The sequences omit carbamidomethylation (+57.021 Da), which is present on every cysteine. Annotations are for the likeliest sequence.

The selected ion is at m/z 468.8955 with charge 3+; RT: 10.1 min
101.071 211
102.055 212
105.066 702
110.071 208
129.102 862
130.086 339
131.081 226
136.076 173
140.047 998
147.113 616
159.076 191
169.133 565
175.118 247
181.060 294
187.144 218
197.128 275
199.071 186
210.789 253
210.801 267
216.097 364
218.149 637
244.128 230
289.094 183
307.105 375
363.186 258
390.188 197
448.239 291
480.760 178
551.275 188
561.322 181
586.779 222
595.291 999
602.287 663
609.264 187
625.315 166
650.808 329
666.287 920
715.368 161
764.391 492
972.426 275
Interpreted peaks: y1 +K = 147.11, y2 +A = 218.15, y4 +TE = 448.24, y5 +L = 561.32, y8^2 +RDQ = 480.76, y10^2 +ND = 595.29, b2 +SQ = 216.10, y1-H2O = 129.10, y1-NH3 = 130.09, y10-NH3^2 = 586.78, y11-NH3^2 = 650.81, b2-NH3 = 199.07, imm(Q) = 101.07, imm(E) = 102.06
Candidates, best first:
- SQNDRDQLTEAK: near certain
Precursor error: +0.4 ppm | Intensity explained: 39%

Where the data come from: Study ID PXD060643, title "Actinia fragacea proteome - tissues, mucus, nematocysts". The sample is from Actinia fragacea. Experimental condition: material: nematocysts; extract: SDT buffer protein extract, trypsin digest. Enzymatic digestion was performed using trypsin. What were the spectra measured on? Q Exactive HF.